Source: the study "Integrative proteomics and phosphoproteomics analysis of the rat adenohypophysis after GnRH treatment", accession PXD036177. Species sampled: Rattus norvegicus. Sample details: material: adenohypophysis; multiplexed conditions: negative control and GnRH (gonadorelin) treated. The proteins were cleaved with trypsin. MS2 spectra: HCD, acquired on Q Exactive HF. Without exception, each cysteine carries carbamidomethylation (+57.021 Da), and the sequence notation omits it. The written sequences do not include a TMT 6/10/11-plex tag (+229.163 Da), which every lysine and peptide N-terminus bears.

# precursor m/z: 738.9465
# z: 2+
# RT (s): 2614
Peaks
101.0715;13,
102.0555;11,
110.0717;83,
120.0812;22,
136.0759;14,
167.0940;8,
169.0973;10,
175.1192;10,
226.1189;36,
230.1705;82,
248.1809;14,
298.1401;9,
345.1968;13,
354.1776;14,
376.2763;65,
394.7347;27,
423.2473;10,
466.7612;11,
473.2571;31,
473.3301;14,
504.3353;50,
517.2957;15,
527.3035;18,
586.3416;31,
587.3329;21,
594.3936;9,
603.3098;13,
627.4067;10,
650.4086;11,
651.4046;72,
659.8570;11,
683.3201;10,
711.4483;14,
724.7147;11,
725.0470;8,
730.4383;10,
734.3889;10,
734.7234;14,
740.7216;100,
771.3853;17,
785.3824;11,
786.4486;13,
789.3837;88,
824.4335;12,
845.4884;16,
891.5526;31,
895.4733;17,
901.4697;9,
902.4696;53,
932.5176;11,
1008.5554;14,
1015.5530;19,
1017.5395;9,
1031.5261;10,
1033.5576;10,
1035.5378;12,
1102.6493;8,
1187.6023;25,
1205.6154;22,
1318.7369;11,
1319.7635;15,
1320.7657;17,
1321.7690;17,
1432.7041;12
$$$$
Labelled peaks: 102.06 [Imm-E] | 120.08 [Imm-F] | 230.17 [tag ion] | 376.28 [y1] | 473.26 [b2] | 586.34 [b3] | 730.44 [precursor-NH3^2+] | 891.55 [y6]
Hits:
  NELPTVAFK - 90%
Calculated mass: 1475.8754 Da; Error: +2.1 ppm; Intensity explained: 20%; Cleavages seen: 3 of 8